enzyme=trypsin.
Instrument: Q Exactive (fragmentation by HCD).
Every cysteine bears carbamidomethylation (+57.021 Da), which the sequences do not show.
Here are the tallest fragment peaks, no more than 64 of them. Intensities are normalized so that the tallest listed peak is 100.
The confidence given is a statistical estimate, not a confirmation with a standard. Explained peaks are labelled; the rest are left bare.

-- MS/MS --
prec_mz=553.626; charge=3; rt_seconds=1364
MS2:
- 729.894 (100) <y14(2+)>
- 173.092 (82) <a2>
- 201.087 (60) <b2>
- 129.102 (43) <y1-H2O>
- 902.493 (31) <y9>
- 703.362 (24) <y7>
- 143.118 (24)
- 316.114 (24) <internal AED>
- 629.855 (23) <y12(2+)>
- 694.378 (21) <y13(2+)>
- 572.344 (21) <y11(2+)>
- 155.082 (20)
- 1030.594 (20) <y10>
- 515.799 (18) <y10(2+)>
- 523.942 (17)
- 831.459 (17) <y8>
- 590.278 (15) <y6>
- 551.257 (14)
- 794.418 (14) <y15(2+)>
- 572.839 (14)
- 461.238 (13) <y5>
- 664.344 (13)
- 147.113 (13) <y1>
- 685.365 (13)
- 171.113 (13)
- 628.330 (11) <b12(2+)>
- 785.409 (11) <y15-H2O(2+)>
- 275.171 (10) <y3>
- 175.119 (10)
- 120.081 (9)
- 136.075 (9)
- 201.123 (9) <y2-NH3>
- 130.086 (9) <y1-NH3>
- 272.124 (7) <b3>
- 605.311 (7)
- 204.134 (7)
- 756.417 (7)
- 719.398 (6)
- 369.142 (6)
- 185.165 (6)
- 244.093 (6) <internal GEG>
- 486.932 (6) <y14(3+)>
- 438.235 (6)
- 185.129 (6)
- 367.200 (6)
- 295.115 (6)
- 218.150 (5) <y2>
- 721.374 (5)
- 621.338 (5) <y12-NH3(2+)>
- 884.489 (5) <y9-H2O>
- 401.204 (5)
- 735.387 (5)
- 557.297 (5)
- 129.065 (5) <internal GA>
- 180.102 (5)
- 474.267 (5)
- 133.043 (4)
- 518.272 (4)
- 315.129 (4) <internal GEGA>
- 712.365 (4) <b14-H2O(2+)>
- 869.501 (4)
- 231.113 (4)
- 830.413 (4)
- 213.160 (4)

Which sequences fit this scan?
1. AEAEDIKAKLEGEGAK [near certain, 99%]